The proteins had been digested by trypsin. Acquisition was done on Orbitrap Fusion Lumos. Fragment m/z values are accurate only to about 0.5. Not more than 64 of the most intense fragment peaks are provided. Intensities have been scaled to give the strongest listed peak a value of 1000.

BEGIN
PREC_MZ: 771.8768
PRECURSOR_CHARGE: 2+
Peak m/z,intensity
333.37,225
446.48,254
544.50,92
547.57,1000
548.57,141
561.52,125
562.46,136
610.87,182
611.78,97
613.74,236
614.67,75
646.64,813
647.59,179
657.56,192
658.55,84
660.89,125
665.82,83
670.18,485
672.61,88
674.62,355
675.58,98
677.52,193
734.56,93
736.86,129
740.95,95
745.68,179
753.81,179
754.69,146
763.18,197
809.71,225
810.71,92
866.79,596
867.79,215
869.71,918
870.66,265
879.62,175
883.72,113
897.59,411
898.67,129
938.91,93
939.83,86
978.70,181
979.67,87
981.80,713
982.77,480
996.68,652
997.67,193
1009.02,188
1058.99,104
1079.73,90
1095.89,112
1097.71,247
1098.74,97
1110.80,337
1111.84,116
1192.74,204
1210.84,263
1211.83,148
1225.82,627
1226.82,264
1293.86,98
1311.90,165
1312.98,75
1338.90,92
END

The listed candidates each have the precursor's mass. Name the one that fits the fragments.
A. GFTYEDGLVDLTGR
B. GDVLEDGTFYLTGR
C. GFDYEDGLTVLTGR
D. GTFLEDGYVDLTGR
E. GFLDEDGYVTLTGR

Answer: E
The matched b and y ions number 10 for A, 5 for B, 10 for C, 10 for D and 20 for E.

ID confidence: near certain
Ion assignments:
* 547.57 = y5
* 646.64 = y6
* 981.80 = y9
* 996.68 = b9
* 1225.82 = y11
* 866.79 = y8
* 670.18 = y12++
* 982.77 = y9 iso1
* 897.59 = b8
* 1110.80 = y10
* 1226.82 = y11 iso1
* 1210.84 = b11
* 446.48 = y4
* 1097.71 = b10
* 613.74 = y11++
* 333.37 = y3
* 809.71 = y7
* 867.79 = y8 iso1
* 1192.74 = b11-H2O
* 763.18 = p-H2O++
* 997.67 = b9 iso1
* 677.52 = b6
* 978.70 = b9-H2O
* 647.59 = y6 iso1
* 879.62 = b8-H2O
* 1311.90 = b12
* 1211.83 = b11 iso1
* 548.57 = y5 iso1
* 562.46 = b5
* 898.67 = b8 iso1
* 1111.84 = y10 iso1
* 1293.86 = b12-H2O
* 1098.74 = b10 iso1
* 734.56 = b7
* 544.50 = b5-H2O
* 1338.90 = y12
* 810.71 = y7 iso1
* 1079.73 = b10-H2O
* 979.67 = b9-H2O iso1
* 1312.98 = b12 iso1